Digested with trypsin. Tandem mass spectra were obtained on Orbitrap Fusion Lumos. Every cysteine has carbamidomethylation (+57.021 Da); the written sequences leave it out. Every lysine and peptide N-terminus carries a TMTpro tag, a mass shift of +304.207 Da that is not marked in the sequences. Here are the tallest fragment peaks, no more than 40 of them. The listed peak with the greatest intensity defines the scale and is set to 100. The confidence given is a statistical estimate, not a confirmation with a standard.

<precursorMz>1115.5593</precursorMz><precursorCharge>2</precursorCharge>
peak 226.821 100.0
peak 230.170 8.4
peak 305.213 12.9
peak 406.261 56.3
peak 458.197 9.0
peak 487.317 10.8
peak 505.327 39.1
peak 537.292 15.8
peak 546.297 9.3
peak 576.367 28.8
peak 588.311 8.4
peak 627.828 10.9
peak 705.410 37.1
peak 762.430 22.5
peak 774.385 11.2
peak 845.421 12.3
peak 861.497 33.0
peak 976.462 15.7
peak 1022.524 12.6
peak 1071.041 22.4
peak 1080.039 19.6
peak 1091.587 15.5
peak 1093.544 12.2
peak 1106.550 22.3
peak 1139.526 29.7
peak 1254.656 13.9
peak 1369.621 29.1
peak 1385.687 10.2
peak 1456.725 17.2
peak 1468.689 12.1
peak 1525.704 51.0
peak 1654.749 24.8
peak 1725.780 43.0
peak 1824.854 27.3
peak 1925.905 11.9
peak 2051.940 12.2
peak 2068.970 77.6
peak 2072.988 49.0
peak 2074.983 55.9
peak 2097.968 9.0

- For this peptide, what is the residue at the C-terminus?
  Alanine (A).

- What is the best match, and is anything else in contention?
  TVAEGVTEYMAWLNRDA [almost certain, 99%]

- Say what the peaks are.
  y5 at 588.311, y6 at 774.385, y7 at 845.421, y8 at 976.462, y9 at 1139.526, y11 at 1369.621, y12 at 1468.689, y13 at 1525.704, y14 at 1654.749, y15 at 1725.780, y16 at 1824.854, b1 at 406.261, b2 at 505.327, b3 at 576.367, b4 at 705.410, b5 at 762.430, b6 at 861.497, b8 at 1091.587, b9 at 1254.656, b10 at 1385.687, b11 at 1456.725, b16 2+ at 1071.041, y4-NH3 at 458.197, b2-H2O at 487.317, precursor-H2O 2+ at 1106.550, cleaved tag at 305.213

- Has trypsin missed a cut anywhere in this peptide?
  Number missed: 1, directly after R15.

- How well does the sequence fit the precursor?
  The theoretical m/z is 1115.5603, which gives an error of -0.9 ppm.

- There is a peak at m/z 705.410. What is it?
  Ion: b4. m/z: 705.410. Corresponds to the first 4 residues (TVAE), charge 1+.